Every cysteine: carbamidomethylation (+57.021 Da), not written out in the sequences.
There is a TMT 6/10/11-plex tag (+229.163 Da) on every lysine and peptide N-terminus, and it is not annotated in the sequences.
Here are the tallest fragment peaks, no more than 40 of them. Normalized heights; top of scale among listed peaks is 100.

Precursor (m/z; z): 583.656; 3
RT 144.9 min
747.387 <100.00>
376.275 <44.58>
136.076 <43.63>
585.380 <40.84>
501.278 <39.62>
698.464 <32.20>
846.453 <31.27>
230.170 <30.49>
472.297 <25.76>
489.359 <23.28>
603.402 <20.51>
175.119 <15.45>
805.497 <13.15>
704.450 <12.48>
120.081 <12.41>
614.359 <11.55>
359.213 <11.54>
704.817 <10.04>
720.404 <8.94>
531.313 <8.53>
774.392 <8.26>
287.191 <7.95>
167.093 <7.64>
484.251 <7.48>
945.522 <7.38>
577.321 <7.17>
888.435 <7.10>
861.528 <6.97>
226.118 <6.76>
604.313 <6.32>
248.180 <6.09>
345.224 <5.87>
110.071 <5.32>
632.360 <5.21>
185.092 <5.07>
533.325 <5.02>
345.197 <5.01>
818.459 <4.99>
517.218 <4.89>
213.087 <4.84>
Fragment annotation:
imm. Y	136.076
y_1	175.119
intact tag	230.170
b_1	359.213
b_2	472.297
y_4-NH3	484.251
y_4	501.278
b_3	585.380
y_5	614.359
b_4	698.464
y_6	774.392
b_5	861.528
y_7	888.435
Suggested sequence: ELLLYNCLPQTR (prob. 99%)
Modified residues: only the fixed ones | Molecular formula: C75[13C]4H130N19[15N]O22S | Theoretical neutral mass: 1747.9494 Da | Explained intensity: 42% | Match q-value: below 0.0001
Probable second peptide in the scan: GPFTDVVTTNLK, charge 3, m/z 584.01; its peaks: y_1 376.275, y_2 489.359, b_3 531.313, y_3 603.402, b_4 632.360, y_4 704.450, b_5 747.387, y_5 805.497, b_6 846.453, b_7 945.522

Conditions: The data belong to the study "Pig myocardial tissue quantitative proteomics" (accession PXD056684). The specimen is from Sus scrofa domesticus. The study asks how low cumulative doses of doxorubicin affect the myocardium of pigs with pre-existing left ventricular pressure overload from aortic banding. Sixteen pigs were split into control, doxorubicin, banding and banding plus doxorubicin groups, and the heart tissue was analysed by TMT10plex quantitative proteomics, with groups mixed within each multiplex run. Peptides were produced with trypsin as the protease. These are HCD spectra acquired on Orbitrap Fusion.